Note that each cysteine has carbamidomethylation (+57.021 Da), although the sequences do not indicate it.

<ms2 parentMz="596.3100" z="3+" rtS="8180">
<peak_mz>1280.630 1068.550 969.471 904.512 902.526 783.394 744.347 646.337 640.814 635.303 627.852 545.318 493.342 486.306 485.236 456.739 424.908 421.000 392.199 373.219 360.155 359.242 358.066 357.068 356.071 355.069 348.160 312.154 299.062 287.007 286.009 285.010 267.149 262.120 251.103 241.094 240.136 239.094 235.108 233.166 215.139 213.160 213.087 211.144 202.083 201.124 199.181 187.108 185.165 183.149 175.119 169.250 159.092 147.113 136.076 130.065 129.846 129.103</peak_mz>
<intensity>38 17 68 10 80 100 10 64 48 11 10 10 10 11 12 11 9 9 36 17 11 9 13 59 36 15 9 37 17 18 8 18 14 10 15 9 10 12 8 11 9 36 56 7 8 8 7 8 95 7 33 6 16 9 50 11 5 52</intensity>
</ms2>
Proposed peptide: VLFFPDVWHCLPTR
Conf.: 99%
Lower-ranked matches: none close
Error: +3.2 ppm
Stretches of unproven order: V1-L2, P5-D6, P12-T13
Interpreted peaks:
175.12 → y1
373.22 → y3
486.31 → y4
646.34 → y5
783.39 → y6
392.20 → y6^2
969.47 → y7
485.24 → y7^2
1068.55 → y8
1280.63 → y10
640.81 → y10^2
213.16 → b2
185.17 → a2
183.15 → int LP-CO
211.14 → int LP
213.09 → int PD
312.15 → int PDV
360.16 → int FPD
159.09 → immonium W

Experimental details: The sample material stems from Homo sapiens. Recorded for this sample: material: lymph node metastasis tissue; clinical group: metastatic melanoma; extract: tryptic peptides, SCX fractionated; method: nano-LC C18, Q Exactive top10 DDA; fraction: SCX fraction 100 mM KCl. The spectra were recorded with HCD fragmentation.